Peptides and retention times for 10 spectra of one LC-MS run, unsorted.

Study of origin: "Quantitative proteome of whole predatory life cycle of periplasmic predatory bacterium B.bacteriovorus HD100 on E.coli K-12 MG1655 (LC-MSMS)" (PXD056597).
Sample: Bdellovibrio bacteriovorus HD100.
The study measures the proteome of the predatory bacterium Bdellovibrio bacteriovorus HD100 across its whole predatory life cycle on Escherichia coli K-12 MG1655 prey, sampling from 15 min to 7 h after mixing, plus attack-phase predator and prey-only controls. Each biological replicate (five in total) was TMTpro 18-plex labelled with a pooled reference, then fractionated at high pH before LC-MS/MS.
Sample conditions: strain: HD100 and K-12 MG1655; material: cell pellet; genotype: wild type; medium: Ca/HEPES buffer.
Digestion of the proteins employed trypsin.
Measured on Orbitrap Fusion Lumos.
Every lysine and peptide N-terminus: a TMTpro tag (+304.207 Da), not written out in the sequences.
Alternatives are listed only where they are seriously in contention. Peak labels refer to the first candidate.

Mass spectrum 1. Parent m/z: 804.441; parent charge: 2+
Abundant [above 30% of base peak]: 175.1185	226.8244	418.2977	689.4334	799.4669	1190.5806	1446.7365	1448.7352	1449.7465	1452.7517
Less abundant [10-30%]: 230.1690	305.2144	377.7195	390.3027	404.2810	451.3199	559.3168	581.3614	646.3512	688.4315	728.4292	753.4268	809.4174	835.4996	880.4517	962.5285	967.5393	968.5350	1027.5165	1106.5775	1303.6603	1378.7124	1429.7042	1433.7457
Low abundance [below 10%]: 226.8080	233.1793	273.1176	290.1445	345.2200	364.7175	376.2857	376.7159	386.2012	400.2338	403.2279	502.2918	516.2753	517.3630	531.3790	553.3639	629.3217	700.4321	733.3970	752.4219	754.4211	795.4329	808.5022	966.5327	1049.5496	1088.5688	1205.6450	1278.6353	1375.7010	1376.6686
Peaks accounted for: y(1) at 175.1185, y(2)-17 at 273.1176, y(2) at 290.1445, tag ion at 305.2144, y(3)-17 at 386.2012, a(1) at 390.3027, y(3) at 403.2279, b(1) at 418.2977, y(4) at 502.2918, a(2) at 553.3639, y(5) at 559.3168, b(2) at 581.3614, y(6)-17 at 629.3217, y(6) at 646.3512, a(3) at 700.4321, b(3) at 728.4292, prec-18(2+) at 795.4329, b(4) at 799.4669, y(7) at 809.4174, y(8) at 880.4517, b(5) at 962.5285, y(9) at 1027.5165, b(6) at 1049.5496, b(7)-18 at 1088.5688, b(7) at 1106.5775, y(10) at 1190.5806, b(8) at 1205.6450, b(10) at 1433.7457
Proposed peptides:
* LYFAYSGVLDR: 0.99
RT: 83.4 min

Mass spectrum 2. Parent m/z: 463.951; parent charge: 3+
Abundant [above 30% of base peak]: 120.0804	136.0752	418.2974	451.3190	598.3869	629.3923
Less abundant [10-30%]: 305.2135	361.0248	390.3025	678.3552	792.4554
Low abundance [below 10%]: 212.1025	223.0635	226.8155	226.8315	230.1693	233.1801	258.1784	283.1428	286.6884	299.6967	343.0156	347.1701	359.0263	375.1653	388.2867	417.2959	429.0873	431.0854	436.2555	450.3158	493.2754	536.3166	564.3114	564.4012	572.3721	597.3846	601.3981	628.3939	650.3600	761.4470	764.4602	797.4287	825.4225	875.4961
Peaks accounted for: Imm-F at 120.0804, Imm-Y at 136.0752, internal PGG at 212.1025, y(2)(2+) at 299.6967, tag ion at 305.2135, internal PGGY at 375.1653, a(1) at 390.3025, b(1) at 418.2974, y(1) at 451.3190, b(3) at 572.3721, y(2) at 598.3869, a(4) at 601.3981, b(4) at 629.3923, y(3) at 761.4470, a(5) at 764.4602, b(5) at 792.4554, y(5) at 875.4961
Proposed peptides:
* IPGGYFK: 0.99
RT: 69.8 min

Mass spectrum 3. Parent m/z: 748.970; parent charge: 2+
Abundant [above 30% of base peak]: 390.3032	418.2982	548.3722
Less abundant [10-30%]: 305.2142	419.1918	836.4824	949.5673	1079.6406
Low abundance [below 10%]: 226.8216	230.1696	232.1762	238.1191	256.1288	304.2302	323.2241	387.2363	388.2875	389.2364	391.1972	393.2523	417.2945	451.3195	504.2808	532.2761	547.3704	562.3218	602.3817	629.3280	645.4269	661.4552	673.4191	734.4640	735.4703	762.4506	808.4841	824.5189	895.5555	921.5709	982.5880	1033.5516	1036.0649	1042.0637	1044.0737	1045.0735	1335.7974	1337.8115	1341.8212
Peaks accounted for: internal PSA-18 at 238.1191, internal PSA at 256.1288, tag ion at 305.2142, a(1) at 390.3032, b(1) at 418.2982, internal PSAY at 419.1918, y(1) at 451.3195, internal PSAYI at 532.2761, y(2) at 548.3722, b(3) at 602.3817, internal PSAYIP at 629.3280, a(4) at 645.4269, y(3) at 661.4552, b(4) at 673.4191, a(5) at 808.4841, y(4) at 824.5189, b(5) at 836.4824, y(5) at 895.5555, a(6) at 921.5709, b(6) at 949.5673, y(6) at 982.5880, y(7) at 1079.6406
Proposed peptides:
* IPSAYIPK: 0.99
RT: 70.7 min

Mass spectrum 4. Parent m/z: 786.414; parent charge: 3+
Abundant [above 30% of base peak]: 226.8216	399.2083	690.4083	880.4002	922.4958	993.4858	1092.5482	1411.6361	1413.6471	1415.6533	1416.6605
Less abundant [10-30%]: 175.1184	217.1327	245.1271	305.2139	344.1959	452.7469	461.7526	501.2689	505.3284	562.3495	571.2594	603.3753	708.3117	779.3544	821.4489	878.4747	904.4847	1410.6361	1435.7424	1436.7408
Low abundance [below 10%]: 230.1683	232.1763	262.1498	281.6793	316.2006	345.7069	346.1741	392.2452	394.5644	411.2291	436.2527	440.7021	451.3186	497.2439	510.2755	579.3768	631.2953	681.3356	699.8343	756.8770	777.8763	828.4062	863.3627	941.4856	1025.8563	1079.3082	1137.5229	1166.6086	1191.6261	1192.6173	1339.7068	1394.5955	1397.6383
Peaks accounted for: y(1) at 175.1184, y(2)-17 at 245.1271, y(2) at 262.1498, tag ion at 305.2139, internal PFV at 344.1959, internal TPF at 346.1741, b(1) at 392.2452, y(3) at 399.2083, y(8)(2+) at 440.7021, y(9)(2+) at 497.2439, b(2) at 505.3284, b(3) at 562.3495, y(5) at 571.2594, b(4) at 690.4083, y(6) at 708.3117, y(7) at 779.3544, b(5) at 821.4489, y(8) at 880.4002, b(6)-18 at 904.4847, b(6) at 922.4958, y(9) at 993.4858, y(10) at 1092.5482, b(8) at 1166.6086, y(11) at 1191.6261, y(13) at 1435.7424, y(13) M+1 at 1436.7408
Proposed peptides:
* SLGQMTPFVVLTAHGDHSR: 0.99
Probably mixed in: MNMFLHGFDR [z=2] - y(5) at 631.2953, b(3) at 681.3356, b(4) at 828.4062, b(5) at 941.4856
RT: 76.8 min

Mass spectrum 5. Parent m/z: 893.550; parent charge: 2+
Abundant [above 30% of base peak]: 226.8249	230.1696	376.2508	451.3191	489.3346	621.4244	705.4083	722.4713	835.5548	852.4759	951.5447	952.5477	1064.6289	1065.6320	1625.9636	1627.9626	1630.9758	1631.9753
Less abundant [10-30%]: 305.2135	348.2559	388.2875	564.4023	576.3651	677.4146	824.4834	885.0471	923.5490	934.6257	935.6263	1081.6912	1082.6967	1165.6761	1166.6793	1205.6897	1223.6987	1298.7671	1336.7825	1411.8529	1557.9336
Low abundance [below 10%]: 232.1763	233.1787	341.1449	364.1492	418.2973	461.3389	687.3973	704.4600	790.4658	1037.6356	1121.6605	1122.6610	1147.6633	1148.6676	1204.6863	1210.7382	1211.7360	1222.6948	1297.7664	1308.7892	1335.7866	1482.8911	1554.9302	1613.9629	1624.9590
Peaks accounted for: tag ion at 305.2135, a(1) at 348.2559, internal SEF at 364.1492, b(1) at 376.2508, y(1) at 451.3191, a(2) at 461.3389, b(2) at 489.3346, y(2) at 564.4023, b(3) at 576.3651, y(3) at 621.4244, a(4) at 677.4146, b(4)-18 at 687.3973, y(4)-18 at 704.4600, b(4) at 705.4083, y(4) at 722.4713, a(5) at 824.4834, y(5) at 835.5548, b(5) at 852.4759, a(6) at 923.5490, y(6) at 934.6257, b(6) at 951.5447, b(6) M+1 at 952.5477, b(7) at 1064.6289, y(7) at 1081.6912, b(8)-18 at 1147.6633, b(8) at 1165.6761, b(9)-18 at 1204.6863, y(8) at 1210.7382, b(9) at 1222.6948, y(9) at 1297.7664, b(10) at 1335.7866
Proposed peptides:
* ALSEFVLTGIK: 0.99
RT: 87.5 min

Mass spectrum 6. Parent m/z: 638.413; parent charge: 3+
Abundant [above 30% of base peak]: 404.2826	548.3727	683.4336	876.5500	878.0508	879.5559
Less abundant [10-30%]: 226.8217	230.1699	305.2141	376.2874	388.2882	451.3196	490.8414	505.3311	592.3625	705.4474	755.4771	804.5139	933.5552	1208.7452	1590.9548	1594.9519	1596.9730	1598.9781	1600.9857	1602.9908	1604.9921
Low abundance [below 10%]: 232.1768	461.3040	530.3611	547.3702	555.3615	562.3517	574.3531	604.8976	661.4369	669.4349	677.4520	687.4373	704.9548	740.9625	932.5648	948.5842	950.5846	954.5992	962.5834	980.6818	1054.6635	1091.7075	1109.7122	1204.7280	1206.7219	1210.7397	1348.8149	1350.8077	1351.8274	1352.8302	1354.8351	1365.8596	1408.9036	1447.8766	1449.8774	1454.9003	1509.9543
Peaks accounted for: tag ion at 305.2141, a(1) at 376.2874, b(1) at 404.2826, y(1) at 451.3196, y(3)(2+) at 490.8414, b(2) at 505.3311, y(2)-18 at 530.3611, y(2) at 548.3727, y(4)(2+) at 555.3615, internal EK at 562.3517, b(3)-18 at 574.3531, b(3) at 592.3625, y(5)(2+) at 604.8976, y(6)(2+) at 661.4369, a(4) at 677.4520, b(7)(2+) at 683.4336, b(4)-18 at 687.4373, y(7)(2+) at 704.9548, b(4) at 705.4474, y(8)(2+) at 755.4771, b(5) at 804.5139, b(6) at 933.5552, y(3) at 980.6818, y(4)-18 at 1091.7075, y(4) at 1109.7122, b(7) at 1365.8596, y(7) at 1408.9036, y(8) at 1509.9543
Proposed peptides:
* VTSLVEKPK: 0.99
RT: 62.2 min

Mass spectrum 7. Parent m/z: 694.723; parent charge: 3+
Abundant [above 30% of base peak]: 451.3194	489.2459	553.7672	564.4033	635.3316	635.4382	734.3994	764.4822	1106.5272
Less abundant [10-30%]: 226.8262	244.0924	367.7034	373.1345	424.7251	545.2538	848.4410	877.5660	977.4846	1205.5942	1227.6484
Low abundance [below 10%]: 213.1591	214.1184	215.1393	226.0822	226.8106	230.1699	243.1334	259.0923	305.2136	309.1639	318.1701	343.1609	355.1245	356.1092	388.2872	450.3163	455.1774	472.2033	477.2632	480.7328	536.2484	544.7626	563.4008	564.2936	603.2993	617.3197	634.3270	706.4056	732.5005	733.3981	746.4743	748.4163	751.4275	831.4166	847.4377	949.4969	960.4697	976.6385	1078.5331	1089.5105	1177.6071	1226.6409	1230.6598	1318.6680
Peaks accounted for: internal VI at 213.1591, internal VN at 214.1184, internal IE-28 at 215.1393, internal NE-18 at 226.0822, internal IE at 243.1334, internal NE at 244.0924, internal EE at 259.0923, tag ion at 305.2136, internal VNE at 343.1609, internal NEE-18 at 355.1245, internal NEE at 373.1345, y(1) at 451.3194, internal VNEE at 472.2033, b(2) at 477.2632, b(3) at 564.2936, y(2) at 564.4033, b(4)-18 at 617.3197, b(4) at 635.3316, y(3) at 635.4382, a(5) at 706.4056, b(5) at 734.3994, y(4)-18 at 746.4743, y(11)-17(2+) at 751.4275, y(4) at 764.4822, b(6)-17 at 831.4166, b(6) at 848.4410, y(5) at 877.5660, y(6) at 976.6385, b(7) at 977.4846, a(8) at 1078.5331, b(8)-17 at 1089.5105, b(8) at 1106.5272, a(9) at 1177.6071, b(9) at 1205.5942, b(10) at 1318.6680
Proposed peptides:
* GDSAVNEEVIEALK: 0.99
RT: 77.7 min

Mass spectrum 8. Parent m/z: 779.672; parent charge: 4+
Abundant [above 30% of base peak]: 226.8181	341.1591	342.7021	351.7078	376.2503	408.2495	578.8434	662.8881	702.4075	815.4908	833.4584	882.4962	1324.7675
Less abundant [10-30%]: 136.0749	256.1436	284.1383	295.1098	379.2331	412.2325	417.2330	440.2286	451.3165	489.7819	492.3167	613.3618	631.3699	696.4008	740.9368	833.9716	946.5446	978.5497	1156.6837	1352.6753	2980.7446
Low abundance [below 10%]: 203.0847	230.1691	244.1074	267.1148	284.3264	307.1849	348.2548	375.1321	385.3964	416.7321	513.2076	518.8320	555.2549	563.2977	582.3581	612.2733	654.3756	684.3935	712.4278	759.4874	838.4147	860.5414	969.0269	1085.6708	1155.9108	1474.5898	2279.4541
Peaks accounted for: Imm-Y at 136.0749, internal MA at 203.0847, internal WG at 244.1074, internal PW-28 at 256.1436, internal YM-28 at 267.1148, internal PW at 284.1383, internal YM at 295.1098, internal PWG at 341.1591, a(1) at 348.2548, internal MAGD at 375.1321, b(1) at 376.2503, internal PAPL at 379.2331, y(4)(2+) at 417.2330, internal PWGV at 440.2286, y(1) at 451.3165, internal PAPLL at 492.3167, y(7)(2+) at 578.8434, y(2) at 582.3581, b(4)-18 at 613.3618, b(4) at 631.3699, y(9)-17(2+) at 654.3756, y(9)(2+) at 662.8881, b(5)-18 at 684.3935, y(3) at 696.4008, b(5) at 702.4075, y(10)(2+) at 712.4278, y(11)(2+) at 740.9368, b(6) at 815.4908, y(4) at 833.4584, y(12)(2+) at 833.9716, y(13)(2+) at 882.4962, y(5) at 946.5446, b(7) at 978.5497, y(7) at 1156.6837, y(9) at 1324.7675, b(11) at 1352.6753
Proposed peptides:
* APGTAIYMAGDPWGVPAPLLHNMK: 0.99
RT: 87.6 min

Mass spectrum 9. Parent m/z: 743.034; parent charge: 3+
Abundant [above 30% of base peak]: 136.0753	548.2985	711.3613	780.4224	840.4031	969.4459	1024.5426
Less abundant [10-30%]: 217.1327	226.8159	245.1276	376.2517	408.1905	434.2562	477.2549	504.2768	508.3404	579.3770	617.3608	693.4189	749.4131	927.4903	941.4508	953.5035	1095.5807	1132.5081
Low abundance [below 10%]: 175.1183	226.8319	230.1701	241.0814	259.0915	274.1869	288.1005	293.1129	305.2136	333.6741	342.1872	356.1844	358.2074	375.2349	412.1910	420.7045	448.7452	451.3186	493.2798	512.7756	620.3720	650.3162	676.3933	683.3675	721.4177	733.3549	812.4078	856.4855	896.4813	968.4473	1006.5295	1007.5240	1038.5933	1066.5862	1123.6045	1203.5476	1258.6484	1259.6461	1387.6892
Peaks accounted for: Imm-Y at 136.0753, y(1) at 175.1183, internal PF-28 at 217.1327, internal EE-18 at 241.0814, internal PF at 245.1276, internal EE at 259.0915, y(2) at 274.1869, internal YE at 293.1129, tag ion at 305.2136, y(3)-17 at 358.2074, y(3) at 375.2349, internal PFY at 408.1905, b(1) at 434.2562, y(4) at 504.2768, y(8)(2+) at 512.7756, b(2) at 548.2985, y(5) at 617.3608, internal PFYLE at 650.3162, a(3) at 683.3675, b(3) at 711.3613, y(6) at 780.4224, a(4) at 812.4078, b(4) at 840.4031, y(7) at 927.4903, a(5) at 941.4508, b(5) at 969.4459, y(8)-18 at 1006.5295, y(8)-17 at 1007.5240, y(8) at 1024.5426, y(9) at 1095.5807, b(6) at 1132.5081, b(7) at 1203.5476, y(10) at 1258.6484, y(11) at 1387.6892
Proposed peptides:
* ENYEEYAPFYLETVR: 0.99
Probably mixed in: APFEFGLGM(+15.99)TYNAGK [z=3] - y(1) at 451.3186, y(2) at 508.3404, y(3) at 579.3770, b(3) at 620.3720, y(4) at 693.4189, b(4) at 749.4131, y(5) at 856.4855, b(5) at 896.4813, b(6) at 953.5035, b(7) at 1066.5862, b(8) at 1123.6045
RT: 81.8 min

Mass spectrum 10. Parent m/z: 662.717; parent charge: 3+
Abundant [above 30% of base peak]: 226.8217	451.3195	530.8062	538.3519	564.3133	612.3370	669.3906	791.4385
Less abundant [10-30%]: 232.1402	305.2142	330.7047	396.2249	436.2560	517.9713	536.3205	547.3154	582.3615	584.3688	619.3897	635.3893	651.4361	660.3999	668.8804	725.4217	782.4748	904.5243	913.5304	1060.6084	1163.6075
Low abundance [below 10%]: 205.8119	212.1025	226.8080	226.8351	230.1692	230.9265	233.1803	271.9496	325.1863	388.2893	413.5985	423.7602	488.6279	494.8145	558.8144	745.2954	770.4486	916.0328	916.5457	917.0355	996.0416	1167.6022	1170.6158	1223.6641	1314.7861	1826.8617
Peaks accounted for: tag ion at 305.2142, y(1) at 451.3195, b(2) at 547.3154, y(2) at 582.3615, b(3) at 660.3999, y(3) at 669.3906, y(4) at 782.4748, b(4) at 791.4385, b(5) at 904.5243
Proposed peptides:
* NQIMLQTALSMK: 0.99
RT: 82.1 min